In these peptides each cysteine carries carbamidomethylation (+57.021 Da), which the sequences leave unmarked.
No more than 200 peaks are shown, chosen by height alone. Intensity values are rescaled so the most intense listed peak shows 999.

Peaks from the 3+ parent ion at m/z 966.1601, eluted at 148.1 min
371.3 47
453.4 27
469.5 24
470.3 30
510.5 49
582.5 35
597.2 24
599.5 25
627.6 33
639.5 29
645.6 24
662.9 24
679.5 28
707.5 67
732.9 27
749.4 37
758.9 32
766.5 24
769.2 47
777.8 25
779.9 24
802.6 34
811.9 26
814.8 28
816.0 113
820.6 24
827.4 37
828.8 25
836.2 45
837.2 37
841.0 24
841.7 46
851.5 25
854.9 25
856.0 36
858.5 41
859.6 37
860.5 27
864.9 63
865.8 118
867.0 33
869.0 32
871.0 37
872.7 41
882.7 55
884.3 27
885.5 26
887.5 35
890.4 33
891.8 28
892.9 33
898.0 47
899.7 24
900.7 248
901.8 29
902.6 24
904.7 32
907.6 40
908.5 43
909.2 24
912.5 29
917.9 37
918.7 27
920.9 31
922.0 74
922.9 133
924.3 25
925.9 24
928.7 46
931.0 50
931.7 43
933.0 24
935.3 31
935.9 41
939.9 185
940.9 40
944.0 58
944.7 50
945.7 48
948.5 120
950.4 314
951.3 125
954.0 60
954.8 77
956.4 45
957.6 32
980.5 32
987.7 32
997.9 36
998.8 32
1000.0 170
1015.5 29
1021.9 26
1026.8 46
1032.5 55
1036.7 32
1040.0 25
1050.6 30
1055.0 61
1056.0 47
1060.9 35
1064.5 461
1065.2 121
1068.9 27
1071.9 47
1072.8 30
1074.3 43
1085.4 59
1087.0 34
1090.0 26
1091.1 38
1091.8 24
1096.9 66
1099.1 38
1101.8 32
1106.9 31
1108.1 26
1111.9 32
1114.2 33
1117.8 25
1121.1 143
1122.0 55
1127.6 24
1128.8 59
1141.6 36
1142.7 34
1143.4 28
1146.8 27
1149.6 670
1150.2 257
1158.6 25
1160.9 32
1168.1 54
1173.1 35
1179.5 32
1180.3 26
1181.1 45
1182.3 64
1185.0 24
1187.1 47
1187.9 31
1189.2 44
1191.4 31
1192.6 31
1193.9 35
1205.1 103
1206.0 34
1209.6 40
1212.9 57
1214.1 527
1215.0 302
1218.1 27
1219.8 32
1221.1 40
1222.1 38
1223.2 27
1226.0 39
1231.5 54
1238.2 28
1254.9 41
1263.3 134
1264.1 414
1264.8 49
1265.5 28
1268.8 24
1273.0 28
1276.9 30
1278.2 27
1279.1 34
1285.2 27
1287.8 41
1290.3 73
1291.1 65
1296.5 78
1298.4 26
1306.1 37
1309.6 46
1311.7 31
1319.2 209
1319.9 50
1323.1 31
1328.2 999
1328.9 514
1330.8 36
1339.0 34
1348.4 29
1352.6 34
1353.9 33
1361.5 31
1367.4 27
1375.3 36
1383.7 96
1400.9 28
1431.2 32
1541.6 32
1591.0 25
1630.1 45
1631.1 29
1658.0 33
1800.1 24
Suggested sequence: IQEVEGLEVVAVN(deam)DLTDDDM(ox)LAHLLK, probability 0.85 / anything else, probability 0.15
Formula: C125H206N30O46S
Theoretical neutral mass: 2895.4423 Da
Precursor mass error: +5.6 ppm
Share of listed intensity explained: 37%
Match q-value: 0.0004
Order taken from the database: I1-Q2, E5-G6, N13-D18, D19-K26
Annotation: b4 470.3, y14^2 816.0, y15^2 865.8, y16^2 900.7, y25-NH3^3 or y25-H2O^3 922.9, y17^2 950.4, y8 956.4, y8 13C 957.6, y18^2 1000.0, y19^2 1064.5, y20^2 1121.1, y21^2 or b21-H2O^2 1149.6, y22-H2O^2 1205.1, y22^2 1214.1, y23^2 1264.1, b24^2 or y24-H2O^2 1319.2, y24^2 1328.2

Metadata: This sample is of Staphylococcus aureus subsp. aureus str. Newman origin. Sample conditions: strain: Newman; material: cells; medium: chemically defined medium without methionine; treatment: methionine addition after methionine deprivation; dose: 10 mM methionine; time: 60 min after methionine addition; method: Orbitrap Elite, label-free. Protein cleavage by trypsin. Tandem mass spectra were obtained by CID. Fragment m/z values are accurate only to about 0.5.